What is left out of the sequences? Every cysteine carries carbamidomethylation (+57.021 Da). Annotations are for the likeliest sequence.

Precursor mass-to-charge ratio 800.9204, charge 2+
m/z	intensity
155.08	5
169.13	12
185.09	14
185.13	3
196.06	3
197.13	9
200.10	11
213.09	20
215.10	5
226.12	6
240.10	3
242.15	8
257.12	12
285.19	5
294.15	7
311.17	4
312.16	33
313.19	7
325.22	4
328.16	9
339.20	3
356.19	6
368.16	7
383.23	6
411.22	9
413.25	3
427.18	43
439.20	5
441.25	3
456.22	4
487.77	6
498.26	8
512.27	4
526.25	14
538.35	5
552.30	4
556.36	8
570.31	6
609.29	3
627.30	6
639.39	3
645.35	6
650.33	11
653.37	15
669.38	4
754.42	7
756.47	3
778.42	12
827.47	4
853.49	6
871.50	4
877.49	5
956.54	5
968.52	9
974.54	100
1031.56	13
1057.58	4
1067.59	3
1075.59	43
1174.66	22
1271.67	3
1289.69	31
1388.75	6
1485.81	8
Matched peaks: 650.33 is y6; 778.42 is y7 +K; 877.49 is y8 +V; 974.54 is y9 +P; 487.77 is y9++; 1075.59 is y10 +T; 1174.66 is y11 +V; 1289.69 is y12 +D; 645.35 is y12++; 1388.75 is y13 +V; 1485.81 is y14 +P; 213.09 is b2 +DP; 312.16 is b3 +V; 427.18 is b4 +D; 526.25 is b5 +V; 627.30 is b6 +T; 956.54 is y9-H2O; 1057.58 is y10-H2O; 1271.67 is y12-H2O; 294.15 is b3-H2O; 609.29 is b6-H2O; 185.09 is a2; 498.26 is a5; 169.13 is internal PV-CO; 197.13 is internal PV; 215.10 is internal VD; 285.19 is internal VKG; 325.22 is internal PVK; 411.22 is internal PVDV; 512.27 is internal PVDVT; 538.35 is internal PVKGR; 653.37 is internal PVKGRD
Sequence: DPVDVTPVKGRDGVF
Certainty: 0.99
Mods: none
Elemental formula: C71H113N19O23
Calculated monoisotopic mass: 1599.8257 Da
Error: +0.4 ppm
Share of listed intensity explained: 72%
Bonds covered: 9 of 14
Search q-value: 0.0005
Species: Caenorhabditis elegans
Order not shown by the fragments: G10-F15

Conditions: The sample originates from Caenorhabditis elegans. Recorded for this sample: strain: syp-4::ha(ie29); gfp::cosa-1(meIs8); genotype: HA-tagged SYP-4, GFP-tagged COSA-1; material: meiotic nuclei from germline; time: young adult (48 hours after L1); medium: peptone-enriched nematode growth medium with E. coli OP50; treatment: bait: anti-HA antibody (SYP-4::HA); extract: anti-HA immunoprecipitation, in-gel digestion. Peptides were generated by digestion with chymotrypsin.